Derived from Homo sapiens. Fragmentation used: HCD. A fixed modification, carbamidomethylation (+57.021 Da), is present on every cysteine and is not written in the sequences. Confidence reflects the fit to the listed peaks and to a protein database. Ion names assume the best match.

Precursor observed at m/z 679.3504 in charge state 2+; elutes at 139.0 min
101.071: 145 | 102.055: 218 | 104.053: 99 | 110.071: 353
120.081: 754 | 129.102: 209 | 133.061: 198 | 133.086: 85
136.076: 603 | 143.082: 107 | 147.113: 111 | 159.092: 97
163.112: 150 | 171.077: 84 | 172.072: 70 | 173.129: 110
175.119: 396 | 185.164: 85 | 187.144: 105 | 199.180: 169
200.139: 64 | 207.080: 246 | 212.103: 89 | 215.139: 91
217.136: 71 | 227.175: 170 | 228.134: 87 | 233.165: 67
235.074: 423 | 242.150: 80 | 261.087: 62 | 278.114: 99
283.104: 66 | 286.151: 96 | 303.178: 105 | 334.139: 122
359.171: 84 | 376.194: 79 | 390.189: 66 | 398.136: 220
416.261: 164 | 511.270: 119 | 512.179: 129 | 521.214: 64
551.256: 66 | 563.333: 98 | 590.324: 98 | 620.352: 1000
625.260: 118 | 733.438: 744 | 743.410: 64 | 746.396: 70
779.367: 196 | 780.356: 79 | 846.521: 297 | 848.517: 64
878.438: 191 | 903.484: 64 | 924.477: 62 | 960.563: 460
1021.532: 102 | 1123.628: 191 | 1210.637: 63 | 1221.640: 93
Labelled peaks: 175.119: y1 +R; 303.178: y2 +Q; 416.261: y3 +L; 563.333: y4 +F; 620.352: y5 +G; 733.438: y6 +L; 846.521: y7 +L; 960.563: y8 +N; 1123.628: y9 +Y; 235.074: b2 +M(+15.99)S; 398.136: b3 +Y; 512.179: b4 +N; 625.260: b5 +L; 286.151: y2-NH3; 171.077: b2-CH4SO; 334.139: b3-CH4SO; 878.438: b8-CH4SO; 207.080: a2; 199.180: internal LL-CO; 200.139: internal NL-CO; 227.175: internal LL; 228.134: internal NL; 242.150: internal LQ; 278.114: internal YN; 101.071: imm Q; 104.053: imm M; 120.081: imm F; 136.076: imm Y
Leading candidate: M(+15.99)SYNLLGFLQR 99%
Theoretical neutral mass: 1356.6860 Da
Precursor error: +0.2 ppm
Explained intensity: 66%
Cleavages seen: 9 of 10
From protein: Interferon beta (IFNB1, P01574)
Measured neutral mass: 1356.686 Da
Order not shown by the fragments: M1-S2